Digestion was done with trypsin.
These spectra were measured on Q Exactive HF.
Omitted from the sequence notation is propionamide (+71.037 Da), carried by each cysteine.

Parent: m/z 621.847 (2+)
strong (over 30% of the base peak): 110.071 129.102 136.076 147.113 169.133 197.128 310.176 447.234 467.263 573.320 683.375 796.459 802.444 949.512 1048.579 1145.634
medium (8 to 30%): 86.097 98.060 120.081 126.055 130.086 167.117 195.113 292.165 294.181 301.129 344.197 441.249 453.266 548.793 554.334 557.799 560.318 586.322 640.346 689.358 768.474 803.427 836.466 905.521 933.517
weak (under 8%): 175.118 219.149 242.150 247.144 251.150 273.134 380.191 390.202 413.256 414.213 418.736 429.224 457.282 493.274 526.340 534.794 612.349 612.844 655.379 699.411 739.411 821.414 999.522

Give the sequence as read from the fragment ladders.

In neutral form, the 2+ precursor at m/z 621.847 has a mass of 1241.679 Da.

Take water plus a proton (19.018) as the start and read the y series from the C-terminus:
y1 147.113: +128.095 = K
y2 310.176: +163.063 = Y
y3 447.234: +137.058 = H
y4 560.318: +113.084 = L/I
y5 689.358: +129.040 = E
y6 802.444: +113.086 = L/I
y7 949.512: +147.068 = F
y8 1048.579: +99.067 = V
y9 1145.634: +97.055 = P
Gap between the last y ion and the whole peptide (MH+): 97.05 = P

With a proton (1.007) as the starting point, the b ladder from the N-terminus reads:
b2 195.113: +194.106 = maybe P + P
b3 294.181: +99.068 = V
b4 441.249: +147.068 = F
b5 554.334: +113.085 = L/I
b6 683.375: +129.041 = E
b7 796.459: +113.084 = L/I
b8 933.517: +137.058 = H
What remains between the final b ion and the whole peptide (MH+, less water)? 291.16 = a gap consistent with K + Y

Matched peptide: PPVFLEIHYK. Calculated mass: 1241.681 Da. The masses do not tell L from I, so that choice is not read from the ladders.

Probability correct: 99%
Peaks accounted for:
L/I immonium: 86.10
H immonium: 110.07
F immonium: 120.08
y1-H2O: 129.10
y1-NH3: 130.09
Y immonium: 136.08
y1: 147.11
a2: 167.12
int. PV-CO: 169.13
b2: 195.11
int. PV: 197.13
int. VF-CO: 219.15
int. VF: 247.14
int. IH: 251.15
int. HY-CO: 273.13
y2-H2O: 292.17
b3: 294.18
int. HY: 301.13
y2: 310.18
int. PVF: 344.20
int. EIH: 380.19
int. FLE: 390.20
a4: 413.26
int. IHY: 414.21
y3-H2O: 429.22
b4: 441.25
y3: 447.23
int. PVFL: 457.28
b8²⁺: 467.26
int. LEIH: 493.27
a5: 526.34
b9²⁺: 548.79
b5: 554.33
y4: 560.32
y9²⁺: 573.32
int. PVFLE: 586.32
parent-H2O²⁺: 612.84
a6: 655.38
b6: 683.38
y5: 689.36
int. PVFLEI: 699.41
b7: 796.46
y6: 802.44
a8: 905.52
b8: 933.52
y7: 949.51
y8: 1048.58
y9: 1145.63